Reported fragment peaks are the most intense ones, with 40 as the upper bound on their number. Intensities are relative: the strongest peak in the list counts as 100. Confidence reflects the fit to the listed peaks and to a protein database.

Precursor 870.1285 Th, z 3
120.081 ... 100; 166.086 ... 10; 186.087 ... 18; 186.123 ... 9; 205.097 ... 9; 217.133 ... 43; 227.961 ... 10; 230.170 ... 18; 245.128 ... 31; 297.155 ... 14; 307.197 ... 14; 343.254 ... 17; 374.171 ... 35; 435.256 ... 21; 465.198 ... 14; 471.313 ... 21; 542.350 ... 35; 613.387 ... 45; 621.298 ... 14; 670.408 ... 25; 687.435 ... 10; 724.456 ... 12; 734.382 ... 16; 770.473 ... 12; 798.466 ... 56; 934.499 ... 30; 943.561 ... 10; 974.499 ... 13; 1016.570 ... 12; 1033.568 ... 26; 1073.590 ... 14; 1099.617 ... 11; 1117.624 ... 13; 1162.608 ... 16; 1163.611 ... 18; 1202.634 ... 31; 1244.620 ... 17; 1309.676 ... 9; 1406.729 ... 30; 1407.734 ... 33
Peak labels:
166.086  y1
465.198  y4
621.298  y5
734.382  y6
934.499  y8
1033.568  y9
1162.608  y10
1309.676  y11
1406.729  y12
343.254  b1
471.313  b2
542.350  b3
613.387  b4
670.408  b5
798.466  b6
1016.570  b8
1073.590  b9
1202.634  b10
770.473  a6
186.087  internal GQ
205.097  internal FG
217.133  internal PF-CO
245.128  internal PF
374.171  internal EPF
120.081  imm F
230.170  cleaved tag
1163.611  y10 M+1
1407.734  y12 M+1
Sequence: [+229.1629]-LQAAGQAFGEPFEVSILRPSDF - near certain
PTMs: a TMT 6/10/11-plex tag on the N-terminus
Elemental formula: C117[13C]4H183N28[15N]O35
Monoisotopic mass: 2607.3536 Da
Precursor mass error: +3.9 ppm
Backbone bonds with an ion: 17 of 21
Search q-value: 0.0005
Protein match: Dipeptidase B, isoform A (Dip-B, Q9VFQ9)
Organism: Drosophila melanogaster
Precursor neutral mass: 2607.364 Da
Termini: one end was not made by the enzyme
Order not fixed by the main ion series: A7-F8, S15-I16, P19-D21

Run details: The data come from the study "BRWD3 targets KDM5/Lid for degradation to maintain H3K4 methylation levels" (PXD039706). Organism(s): Drosophila melanogaster. Recorded for this sample: material: embryos; time: 18-24 h after egg laying; extract: anti-HA immunoprecipitation; mixed conditions: BRWD3-HA IP and Oregon-R control IP, 3 replicates each. Cleavage enzyme: trypsin. MS/MS on Orbitrap Fusion, fragmentation by HCD.